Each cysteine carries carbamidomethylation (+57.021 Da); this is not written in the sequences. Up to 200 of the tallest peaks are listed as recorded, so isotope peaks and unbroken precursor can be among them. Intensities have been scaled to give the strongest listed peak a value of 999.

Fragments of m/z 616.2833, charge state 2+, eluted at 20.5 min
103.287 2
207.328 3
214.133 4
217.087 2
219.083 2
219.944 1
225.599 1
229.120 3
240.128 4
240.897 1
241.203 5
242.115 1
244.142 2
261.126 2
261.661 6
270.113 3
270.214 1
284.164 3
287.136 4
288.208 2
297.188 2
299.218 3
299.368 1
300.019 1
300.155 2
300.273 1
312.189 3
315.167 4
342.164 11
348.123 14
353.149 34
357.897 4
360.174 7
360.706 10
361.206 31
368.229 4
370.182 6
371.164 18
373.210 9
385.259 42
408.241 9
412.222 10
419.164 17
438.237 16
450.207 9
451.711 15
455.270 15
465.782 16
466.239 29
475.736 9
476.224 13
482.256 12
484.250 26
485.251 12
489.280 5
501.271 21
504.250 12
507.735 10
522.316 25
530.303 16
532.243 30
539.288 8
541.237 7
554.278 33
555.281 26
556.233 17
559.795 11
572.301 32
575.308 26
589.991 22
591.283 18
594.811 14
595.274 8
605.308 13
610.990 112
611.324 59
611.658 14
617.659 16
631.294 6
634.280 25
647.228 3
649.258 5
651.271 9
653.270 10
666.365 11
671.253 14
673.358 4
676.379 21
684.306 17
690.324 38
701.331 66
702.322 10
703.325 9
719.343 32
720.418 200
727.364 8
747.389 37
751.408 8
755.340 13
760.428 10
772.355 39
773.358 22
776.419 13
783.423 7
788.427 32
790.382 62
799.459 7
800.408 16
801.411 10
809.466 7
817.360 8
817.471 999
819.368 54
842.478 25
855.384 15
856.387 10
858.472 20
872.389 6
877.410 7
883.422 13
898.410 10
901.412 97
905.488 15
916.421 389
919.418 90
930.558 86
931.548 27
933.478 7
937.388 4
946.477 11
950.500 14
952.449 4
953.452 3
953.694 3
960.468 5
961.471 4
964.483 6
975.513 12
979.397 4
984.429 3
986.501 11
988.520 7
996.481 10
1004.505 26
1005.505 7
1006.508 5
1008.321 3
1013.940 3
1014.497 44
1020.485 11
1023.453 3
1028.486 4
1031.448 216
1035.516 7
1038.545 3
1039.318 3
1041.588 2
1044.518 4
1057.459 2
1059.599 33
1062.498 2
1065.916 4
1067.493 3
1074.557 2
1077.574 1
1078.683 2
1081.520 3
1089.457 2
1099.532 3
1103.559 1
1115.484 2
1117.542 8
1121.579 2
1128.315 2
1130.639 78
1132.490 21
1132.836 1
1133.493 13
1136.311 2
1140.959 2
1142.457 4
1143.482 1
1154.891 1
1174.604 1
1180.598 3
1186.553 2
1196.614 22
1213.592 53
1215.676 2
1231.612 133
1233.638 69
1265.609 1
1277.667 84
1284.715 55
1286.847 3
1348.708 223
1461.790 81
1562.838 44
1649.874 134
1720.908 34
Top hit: VTDPEDVDWR
Posterior probability: 99%
Modifications: none
Chemical formula: C53H78N14O20
Neutral mass: 1230.552 Da
Fragment matches:
- 476.224: y3
- 690.324: y5
- 819.368: y6
- 898.410: y7-H2O
- 916.421: y7
- 1031.448: y8
- 1057.459: b9
- 1132.490: y9
- 1133.493: y9 iso1
Likely also present: QASTIAM[Oxidation]AELPPTHPIR (3+), giving b3 287.136, y3 385.259, b5 501.271, y4 522.316, b7 719.343, y6 720.418, b8 790.382, y7 817.471, b9 919.418, y8 930.558, y9 1059.599, y10 1130.639, y11 1277.667, y12 1348.708, y13 1461.790, y14 1562.838, y15 1649.874, y16 1720.908

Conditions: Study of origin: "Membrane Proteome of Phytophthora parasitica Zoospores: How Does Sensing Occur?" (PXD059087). Species of origin: Phytophthora nicotianae. Sample conditions: material: zoospore flagella membrane fraction; time: zoospore stage; medium: V8 liquid medium, then 2% water agar for 7 days, zoospores released in water; extract: membrane-enriched (Mem-PER), SDS-PAGE gel band in-gel tryptic digest. enzyme=trypsin. The experiment used timsTOF Pro as its mass spectrometer.